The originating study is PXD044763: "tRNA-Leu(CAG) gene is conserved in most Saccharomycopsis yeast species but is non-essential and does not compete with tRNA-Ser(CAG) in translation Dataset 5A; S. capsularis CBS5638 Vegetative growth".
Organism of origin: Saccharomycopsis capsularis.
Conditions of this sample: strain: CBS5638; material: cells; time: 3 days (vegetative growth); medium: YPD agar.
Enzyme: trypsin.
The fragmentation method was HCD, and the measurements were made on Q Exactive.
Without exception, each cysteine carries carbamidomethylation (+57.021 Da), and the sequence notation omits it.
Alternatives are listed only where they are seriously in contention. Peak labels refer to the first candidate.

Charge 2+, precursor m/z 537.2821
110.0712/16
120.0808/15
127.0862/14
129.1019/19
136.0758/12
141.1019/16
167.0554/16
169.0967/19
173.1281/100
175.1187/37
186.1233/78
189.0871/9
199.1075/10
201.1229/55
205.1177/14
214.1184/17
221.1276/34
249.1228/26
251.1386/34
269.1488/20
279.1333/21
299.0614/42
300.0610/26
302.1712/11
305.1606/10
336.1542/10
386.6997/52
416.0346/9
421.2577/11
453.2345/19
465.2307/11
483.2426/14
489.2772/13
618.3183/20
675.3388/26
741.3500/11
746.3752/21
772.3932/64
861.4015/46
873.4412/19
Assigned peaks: 175.1187 [y1], 618.3183 [y5], 675.3388 [y6], 772.3932 [y7], 386.6997 [y7++], 873.4412 [y8], 201.1229 [b2], 302.1712 [b3], 173.1281 [a2]
Candidates:
* TVTPGSEQVR (secure)
Theoretical neutral mass: 1072.5513 Da
Mass error: -1.5 ppm
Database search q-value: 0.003
Cleavage: one end was not made by the enzyme
Order not shown by the fragments: T1-V2, S6-V9